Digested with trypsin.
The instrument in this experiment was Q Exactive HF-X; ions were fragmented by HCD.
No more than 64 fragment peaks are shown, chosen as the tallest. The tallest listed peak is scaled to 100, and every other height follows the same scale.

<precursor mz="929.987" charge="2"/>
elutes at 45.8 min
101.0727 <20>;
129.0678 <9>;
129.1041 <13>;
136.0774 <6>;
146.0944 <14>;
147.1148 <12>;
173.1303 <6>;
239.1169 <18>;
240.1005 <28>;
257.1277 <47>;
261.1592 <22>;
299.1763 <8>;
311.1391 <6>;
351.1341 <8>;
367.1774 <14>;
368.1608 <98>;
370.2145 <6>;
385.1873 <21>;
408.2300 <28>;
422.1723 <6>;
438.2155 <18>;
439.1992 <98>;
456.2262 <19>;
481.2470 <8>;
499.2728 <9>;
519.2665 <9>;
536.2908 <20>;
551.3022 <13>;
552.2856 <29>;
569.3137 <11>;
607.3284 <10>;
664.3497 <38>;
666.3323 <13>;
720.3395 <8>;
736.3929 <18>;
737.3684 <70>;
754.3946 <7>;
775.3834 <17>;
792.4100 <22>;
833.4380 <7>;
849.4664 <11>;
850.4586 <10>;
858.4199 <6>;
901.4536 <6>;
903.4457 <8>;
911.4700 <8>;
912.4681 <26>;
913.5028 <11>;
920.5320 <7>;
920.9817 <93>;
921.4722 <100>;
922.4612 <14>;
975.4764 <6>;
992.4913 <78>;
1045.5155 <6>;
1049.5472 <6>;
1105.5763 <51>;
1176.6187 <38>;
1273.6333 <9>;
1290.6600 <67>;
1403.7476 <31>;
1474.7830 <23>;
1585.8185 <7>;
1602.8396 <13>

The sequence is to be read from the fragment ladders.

Taking the precursor at m/z 929.987 with its charge of 2+, we get a neutral mass of 1857.959 Da.

y series (read from the C-terminus; start 19.018, water plus a proton):
y1 147.1148: +128.0970 = K
y2 261.1592: +114.0444 = N
y3 408.2300: +147.0708 = F
y4 536.2908: +128.0608 = Q
y5 607.3284: +71.0376 = A
y6 664.3497: +57.0213 = G
y7 792.4100: +128.0603 = Q
y9 992.4913: +200.0813 = maybe A + E; order not shown
y10 1105.5763: +113.0850 = L/I
y11 1176.6187: +71.0424 = A
y12 1290.6600: +114.0413 = N
y13 1403.7476: +113.0876 = L/I
y14 1474.7830: +71.0354 = A
y15 1602.8396: +128.0566 = Q
The last y ion falls 256.13 short of MH+, which corresponds to maybe Q + Q

Start at 1.007 (a proton) and follow the b series from the N-terminus:
b2 257.1277: +256.1204 = maybe Q + Q
b3 385.1873: +128.0596 = Q
b4 456.2262: +71.0389 = A
b5 569.3137: +113.0875 = L/I
b7 754.3946: +185.0809 = maybe A + N, or G + Q; order not shown

Together the steps give <256.1204>QALNAL<200.0813>QGAQFNK, with each open stretch written as its mass. L is written for L/I.

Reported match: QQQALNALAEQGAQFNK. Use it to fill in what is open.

QQ accounts for the 256.1204 gap (calc. 256.117).
AE accounts for the 200.0813 gap (calc. 200.080).
Its calculated mass is 1857.933 Da, and the precursor gives 1857.959.

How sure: confident
Ion assignments: a1 101.0727 | int(GA) 129.0678 | y1-H2O 129.1041 | y1 147.1148 | b2-H2O 239.1169 | b2-NH3 240.1005 | b2 257.1277 | y2 261.1592 | int(ALN) 299.1763 | b3-H2O 367.1774 | b3-NH3 368.1608 | int(ALNA) 370.2145 | b3 385.1873 | y3 408.2300 | b4-H2O 438.2155 | b4-NH3 439.1992 | b4 456.2262 | y4-NH3 519.2665 | y4 536.2908 | b5-H2O 551.3022 | b5-NH3 552.2856 | b5 569.3137 | y5 607.3284 | y6 664.3497 | b6-NH3 666.3323 | b7-NH3 737.3684 | b7 754.3946 | y7-NH3 775.3834 | y7 792.4100 | b8-H2O 849.4664 | b8-NH3 850.4586 | y8-H2O 903.4457 | p-H2O 2+ 920.9817 | p-NH3 2+ 921.4722 | y9 992.4913 | b10-H2O 1049.5472 | y10 1105.5763 | y11 1176.6187 | y12-NH3 1273.6333 | y12 1290.6600 | y13 1403.7476 | y14 1474.7830 | y15-NH3 1585.8185 | y15 1602.8396